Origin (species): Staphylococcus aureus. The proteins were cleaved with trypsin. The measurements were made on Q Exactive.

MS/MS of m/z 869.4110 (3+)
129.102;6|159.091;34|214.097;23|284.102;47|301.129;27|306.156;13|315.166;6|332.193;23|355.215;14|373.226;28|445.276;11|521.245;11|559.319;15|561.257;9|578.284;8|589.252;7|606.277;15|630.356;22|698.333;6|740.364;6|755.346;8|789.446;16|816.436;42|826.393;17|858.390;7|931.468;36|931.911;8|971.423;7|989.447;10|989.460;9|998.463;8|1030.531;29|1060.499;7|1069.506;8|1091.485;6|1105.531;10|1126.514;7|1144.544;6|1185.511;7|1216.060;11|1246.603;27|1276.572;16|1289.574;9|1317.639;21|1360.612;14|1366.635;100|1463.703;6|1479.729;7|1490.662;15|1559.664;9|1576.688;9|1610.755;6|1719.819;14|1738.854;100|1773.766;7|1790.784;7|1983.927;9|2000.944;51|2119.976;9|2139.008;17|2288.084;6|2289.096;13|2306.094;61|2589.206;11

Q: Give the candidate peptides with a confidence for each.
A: WNPAHPGTHQYATDVDWANINAK
P(correct): 0.99

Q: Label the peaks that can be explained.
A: 129.102 = y1-H2O; 159.091 = imm(W); 284.102 = b2-NH3; 301.129 = b2; 306.156 = int. PAH; 315.166 = y3-NH3; 332.193 = y3; 445.276 = y4; 521.245 = int. PGTHQ; 559.319 = y5; 578.284 = a5; 589.252 = b5-NH3; 606.277 = b5; 630.356 = y6; 816.436 = y7; 931.468 = y8; 998.463 = b9; 1030.531 = y9; 1060.499 = y19-H2O(2+); 1069.506 = y19(2+); 1126.514 = b10; 1144.544 = y21-H2O(2+); 1246.603 = y11; 1289.574 = b11; 1317.639 = y12; 1360.612 = b12; 1559.664 = b14-NH3; 1576.688 = b14; 1773.766 = b16-NH3; 1790.784 = b16; 1983.927 = y18-NH3; 2000.944 = y18; 2119.976 = y19-H2O; 2288.084 = y21-H2O; 2289.096 = y21-H2O M+1; 2306.094 = y21

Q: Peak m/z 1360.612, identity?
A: At m/z 1360.612 the ion is b12, which denotes the first 12 residues (WNPAHPGTHQYA), charge 1+.